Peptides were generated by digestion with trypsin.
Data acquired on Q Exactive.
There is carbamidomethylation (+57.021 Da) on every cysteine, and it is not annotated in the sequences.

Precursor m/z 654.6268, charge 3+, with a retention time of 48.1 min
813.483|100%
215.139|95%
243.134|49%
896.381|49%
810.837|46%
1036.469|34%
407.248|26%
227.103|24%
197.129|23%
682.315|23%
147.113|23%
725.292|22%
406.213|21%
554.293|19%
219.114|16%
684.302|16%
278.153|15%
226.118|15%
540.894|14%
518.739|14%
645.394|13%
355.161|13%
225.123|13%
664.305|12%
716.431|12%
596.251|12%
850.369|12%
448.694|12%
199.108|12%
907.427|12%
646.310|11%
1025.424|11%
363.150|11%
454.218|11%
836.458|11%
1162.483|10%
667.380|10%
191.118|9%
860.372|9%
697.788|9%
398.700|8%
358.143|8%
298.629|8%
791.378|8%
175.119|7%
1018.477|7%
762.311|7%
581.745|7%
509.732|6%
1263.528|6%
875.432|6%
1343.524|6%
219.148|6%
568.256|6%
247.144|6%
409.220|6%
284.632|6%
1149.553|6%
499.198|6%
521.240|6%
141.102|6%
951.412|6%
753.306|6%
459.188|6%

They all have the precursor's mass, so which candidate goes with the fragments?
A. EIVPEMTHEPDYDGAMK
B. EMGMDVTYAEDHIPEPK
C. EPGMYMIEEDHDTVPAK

Candidate A. Matched fragment ions of the b and y series: 16 for A, 1 for B and 3 for C.

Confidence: firm, 99%
Marked peaks: {"y_1": 147.11, "y_2": 278.15, "y_4": 406.21, "y_5": 521.24, "y_6": 684.30, "y_8": 896.38, "y_8++": 448.69, "y_9": 1025.42, "y_10": 1162.48, "y_10++": 581.75, "y_11": 1263.53, "y_12++": 697.79, "y_13++": 762.31, "y_14++": 810.84, "y_14+++": 540.89, "y_15++": 860.37, "b_2": 243.13, "y_13-H2O++": 753.31, "b_2-H2O": 225.12, "a_2": 215.14, "internal-PEM": 358.14, "internal-PEMT": 459.19, "internal-EMTH": 499.20, "internal-PEMTH": 596.25, "internal-PEMTHE": 725.29}